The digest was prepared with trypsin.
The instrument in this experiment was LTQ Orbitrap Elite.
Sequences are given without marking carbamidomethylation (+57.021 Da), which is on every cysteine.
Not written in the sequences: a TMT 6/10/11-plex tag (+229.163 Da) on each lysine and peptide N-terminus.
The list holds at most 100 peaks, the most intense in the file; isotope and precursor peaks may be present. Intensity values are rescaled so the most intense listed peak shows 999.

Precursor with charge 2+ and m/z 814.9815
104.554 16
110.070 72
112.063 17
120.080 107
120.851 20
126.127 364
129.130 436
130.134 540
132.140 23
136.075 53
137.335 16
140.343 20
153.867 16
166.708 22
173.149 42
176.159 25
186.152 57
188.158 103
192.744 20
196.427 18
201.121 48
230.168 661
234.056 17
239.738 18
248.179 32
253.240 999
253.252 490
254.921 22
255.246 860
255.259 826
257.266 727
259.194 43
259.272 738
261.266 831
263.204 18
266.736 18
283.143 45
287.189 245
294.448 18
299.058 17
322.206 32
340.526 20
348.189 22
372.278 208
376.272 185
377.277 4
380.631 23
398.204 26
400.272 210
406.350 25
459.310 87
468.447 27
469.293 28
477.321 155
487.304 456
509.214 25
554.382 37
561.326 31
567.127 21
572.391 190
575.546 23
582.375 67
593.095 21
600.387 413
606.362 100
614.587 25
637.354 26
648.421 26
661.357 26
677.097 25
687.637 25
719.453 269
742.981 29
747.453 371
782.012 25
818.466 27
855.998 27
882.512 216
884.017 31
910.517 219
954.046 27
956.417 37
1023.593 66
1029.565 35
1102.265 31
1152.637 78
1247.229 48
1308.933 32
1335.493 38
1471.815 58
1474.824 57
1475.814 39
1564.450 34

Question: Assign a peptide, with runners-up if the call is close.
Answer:
* GLSLFYLETK - 0.99

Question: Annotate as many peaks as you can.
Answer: y1 376.27 | y2 477.32 | y3 606.36 | y5 882.51 | y6 1029.57 | b1 287.19 | b2 400.27 | b3 487.30 | b4 600.39 | b5 747.45 | b6 910.52 | b7 1023.59 | b8 1152.64 | b3-H2O 469.29 | b4-H2O 582.38 | a1 259.19 | a2 372.28 | a3 459.31 | a4 572.39 | int(SLF) 348.19 | immonium F 120.08 | immonium Y 136.08 | cleaved tag 230.17 | reporter ion 126.13 | reporter ion 129.13 | reporter ion 130.13 | y1 M+1 377.28

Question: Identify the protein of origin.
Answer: Uncharacterized protein (MGAL_10B029301, A0A8B6C4T5), residues 281 to 290 (shared; other genes: 1).

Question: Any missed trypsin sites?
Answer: No.